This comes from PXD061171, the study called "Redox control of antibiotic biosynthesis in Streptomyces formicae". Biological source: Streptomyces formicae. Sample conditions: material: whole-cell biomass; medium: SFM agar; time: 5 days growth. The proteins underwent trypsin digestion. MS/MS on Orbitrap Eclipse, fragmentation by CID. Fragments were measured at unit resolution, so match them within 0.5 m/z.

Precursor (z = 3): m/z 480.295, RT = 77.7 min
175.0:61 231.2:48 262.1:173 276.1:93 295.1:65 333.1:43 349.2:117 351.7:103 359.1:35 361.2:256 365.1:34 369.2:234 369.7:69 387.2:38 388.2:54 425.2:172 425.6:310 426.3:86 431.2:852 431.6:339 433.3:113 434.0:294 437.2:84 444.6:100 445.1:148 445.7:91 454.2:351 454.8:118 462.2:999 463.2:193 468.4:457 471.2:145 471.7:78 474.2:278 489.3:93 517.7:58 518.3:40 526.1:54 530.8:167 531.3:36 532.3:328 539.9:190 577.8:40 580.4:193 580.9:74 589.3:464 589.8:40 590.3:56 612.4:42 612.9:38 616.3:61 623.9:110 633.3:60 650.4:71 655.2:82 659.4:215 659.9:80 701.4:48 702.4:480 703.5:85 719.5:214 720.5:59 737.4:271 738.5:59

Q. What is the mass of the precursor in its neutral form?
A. By the relation M = (m/z − 1.00728) × 3, M is 1437.863 Da.

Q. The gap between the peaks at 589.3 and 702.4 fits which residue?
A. The distance between the peaks is 113.1, which fits the residue mass of leucine or isoleucine (L/I), 113.1.

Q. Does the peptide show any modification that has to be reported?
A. Yes, list a TMTpro tag on the N-terminus and a TMTpro tag on K1.

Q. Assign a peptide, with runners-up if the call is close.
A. [TMTpro]-K[TMTpro]LPDMAR [0.95]

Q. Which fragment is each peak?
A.
- y1+, 175.0
- y5+, 589.3
- y5++, 295.1
- y6+, 702.4
- y6++, 351.7
- b1+, 737.4
- b1++, 369.2
- b2++, 425.6
- b4++, 532.3
- b6-H2O++, 623.9
- y6+ iso1, 703.5
- b1+ iso1, 738.5